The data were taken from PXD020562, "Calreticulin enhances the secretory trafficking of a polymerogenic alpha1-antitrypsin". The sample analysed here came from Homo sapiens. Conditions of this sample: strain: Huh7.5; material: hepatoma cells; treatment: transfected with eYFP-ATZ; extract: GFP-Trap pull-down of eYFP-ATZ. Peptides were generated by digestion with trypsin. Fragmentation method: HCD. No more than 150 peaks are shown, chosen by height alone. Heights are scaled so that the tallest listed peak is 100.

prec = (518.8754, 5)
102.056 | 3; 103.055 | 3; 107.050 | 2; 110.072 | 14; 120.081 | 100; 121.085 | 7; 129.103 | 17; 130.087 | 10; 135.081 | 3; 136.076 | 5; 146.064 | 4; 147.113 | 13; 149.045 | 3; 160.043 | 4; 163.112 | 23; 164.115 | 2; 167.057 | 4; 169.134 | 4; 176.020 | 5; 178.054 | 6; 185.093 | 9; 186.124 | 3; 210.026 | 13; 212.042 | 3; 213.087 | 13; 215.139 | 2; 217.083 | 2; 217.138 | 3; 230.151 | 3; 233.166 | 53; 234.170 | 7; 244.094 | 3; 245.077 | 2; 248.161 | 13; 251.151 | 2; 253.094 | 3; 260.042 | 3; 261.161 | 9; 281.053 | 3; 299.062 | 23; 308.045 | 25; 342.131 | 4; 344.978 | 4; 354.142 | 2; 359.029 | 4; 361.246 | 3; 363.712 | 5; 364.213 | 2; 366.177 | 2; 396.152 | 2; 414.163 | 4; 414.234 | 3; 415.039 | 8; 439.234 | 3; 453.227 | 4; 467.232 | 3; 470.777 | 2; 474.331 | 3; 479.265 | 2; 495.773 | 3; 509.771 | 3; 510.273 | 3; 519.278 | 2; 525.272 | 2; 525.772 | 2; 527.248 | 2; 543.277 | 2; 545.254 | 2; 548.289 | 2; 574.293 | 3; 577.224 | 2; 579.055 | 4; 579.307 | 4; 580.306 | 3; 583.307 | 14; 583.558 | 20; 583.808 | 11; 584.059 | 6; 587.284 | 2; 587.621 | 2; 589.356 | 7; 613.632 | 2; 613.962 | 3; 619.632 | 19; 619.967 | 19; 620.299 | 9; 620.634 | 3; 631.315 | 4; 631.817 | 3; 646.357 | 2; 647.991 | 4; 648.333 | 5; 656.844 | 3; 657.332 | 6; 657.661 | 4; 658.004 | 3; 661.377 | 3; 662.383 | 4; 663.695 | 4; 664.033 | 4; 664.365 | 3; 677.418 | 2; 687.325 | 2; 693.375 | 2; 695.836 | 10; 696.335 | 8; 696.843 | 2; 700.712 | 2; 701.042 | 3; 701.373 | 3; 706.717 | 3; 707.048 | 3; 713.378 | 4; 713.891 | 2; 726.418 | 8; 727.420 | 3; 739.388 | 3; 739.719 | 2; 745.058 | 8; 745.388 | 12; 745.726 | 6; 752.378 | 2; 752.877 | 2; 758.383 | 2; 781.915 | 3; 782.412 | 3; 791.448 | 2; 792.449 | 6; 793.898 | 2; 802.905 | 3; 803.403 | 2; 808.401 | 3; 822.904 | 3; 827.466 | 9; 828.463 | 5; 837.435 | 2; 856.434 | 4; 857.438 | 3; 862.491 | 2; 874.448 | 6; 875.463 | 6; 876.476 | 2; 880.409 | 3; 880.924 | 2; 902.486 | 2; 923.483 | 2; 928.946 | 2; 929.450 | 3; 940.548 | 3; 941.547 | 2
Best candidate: FLPDEGKLQHLENELTHDIITK
Assignment confidence: 0.99
Could also be: none close
Calculated monoisotopic mass: 2589.3439 Da | Mass error: -1.3 ppm | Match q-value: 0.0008 | Source protein: Alpha-1-antitrypsin (SERPINA1, P01009) | Location: 277-298 | Taxon: Homo sapiens | Observed mass: 2589.341 Da | Residues whose order the peaks leave open: F1-L2, G6-K7, L8-Q9, E12-E14
Explained peaks: {"147.11": "y1", "248.16": "y2", "361.25": "y3", "474.33": "y4", "589.36": "y5", "726.42": "y6", "363.71": "y6^2+", "827.47": "y7", "414.23": "y7^2+", "940.55": "y8", "470.78": "y8^2+", "656.84": "y11^2+", "713.38": "y12^2+", "781.92": "y13^2+", "902.49": "y15^2+", "663.70": "y17^3+", "706.72": "y18^3+", "745.06": "y19^3+", "261.16": "b2", "583.31": "b10^2+", "129.10": "y1-18", "130.09": "y1-17", "230.15": "y2-18", "837.44": "y14-17^2+", "574.29": "b10-18^2+", "752.38": "b13-18^2+", "233.17": "a2", "185.09": "int. PD-28", "186.12": "int. GK", "213.09": "int. PD", "215.14": "int. LT", "217.08": "int. DE-28", "244.09": "int. EN", "245.08": "int. DE", "251.15": "int. HL", "253.09": "int. HD", "342.13": "int. PDE", "354.14": "int. THD", "366.18": "int. HDI", "479.27": "int. HDII", "527.25": "int. PDEGK", "102.06": "immonium E", "110.07": "immonium H", "120.08": "immonium F", "121.09": "immonium F M+1", "234.17": "a2 M+1", "364.21": "y6^2+ M+1", "583.81": "b10^2+ M+1", "664.03": "y17^3+ M+1", "664.37": "y17^3+ M+2", "707.05": "y18^3+ M+1", "727.42": "y6 M+1", "745.39": "y19^3+ M+1", "745.73": "y19^3+ M+2", "752.88": "b13-18^2+ M+1", "782.41": "y13^2+ M+1", "828.46": "y7 M+1", "941.55": "y8 M+1"}